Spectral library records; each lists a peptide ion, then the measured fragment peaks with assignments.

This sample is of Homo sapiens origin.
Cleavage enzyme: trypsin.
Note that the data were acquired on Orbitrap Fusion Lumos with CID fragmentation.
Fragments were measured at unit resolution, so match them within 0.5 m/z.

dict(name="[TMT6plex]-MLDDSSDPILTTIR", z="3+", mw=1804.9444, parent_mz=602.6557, m_z=np.array([244.03,288.19,295.33,352.51,357.13,360.99,376.27,382.19,387.25,389.21,396.14,396.84,398.41,407.33,421.76,425.43,430.81,433.25,455.66,464.87,473.31,474.29,478.66,479.37,488.33,489.34,490.31,491.22,497.24,508.31,520.08,528.26,534.95,536.87,543.55,544.37,545.84,546.98,551.94,559.28,562.57,567.48,571.02,573.37,574.38,575.45,577.45,582.87,584.88,585.55,586.33,587.25,588.30,589.26,589.98,590.72,591.73,593.83,596.77,617.01,619.39,642.44,645.62,649.71,658.93,672.93,687.16,700.35,704.32,709.36,713.54,714.38,715.72,716.46,720.35,721.36,742.26,743.12,750.81,773.28,791.36,792.13,795.49,807.57,813.55,814.49,816.44,824.65,825.79,842.46,843.51,860.45,878.45,928.52,960.52,975.39,992.62,993.42,994.46,1203.55]), relInt=np.array([24,33,77,23,25,43,62,66,54,179,176,29,76,1000,107,23,108,80,36,182,38,61,36,129,123,24,411,43,83,46,23,25,34,30,336,34,474,41,31,37,90,40,30,71,70,46,38,30,130,45,370,23,50,250,177,714,39,169,31,26,27,50,55,31,477,41,68,29,113,266,63,44,39,96,56,57,23,29,131,24,97,23,32,90,591,107,27,61,60,64,54,33,80,53,26,33,28,555,83,34]), ann=["","y(2)","","","","","","","","y(3)","b(5)(2+)","","","y(7)(2+)","","","","","","y(8)(2+)","","b(2)","","","b(7)-18(2+)","","y(4)","y(4) M+1","b(7)(2+)","y(9)(2+)","","","","","","","b(8)(2+)","","y(10)(2+)","","","","","","","","","","","","y(5)-17","y(5)-17 M+1","","b(3)","","","","","","","","","","","b(10)(2+)","","","","b(4)","b(11)(2+)","","","","y(6)","","","","","b(12)-18(2+)","","b(5)","","","b(13)-18(2+)","y(7)","y(7) M+1","b(13)(2+)","","","","","","b(6)","y(8)","","b(7)-18","","b(7)","b(7) M+1","b(9)"])
Reliability: 0.99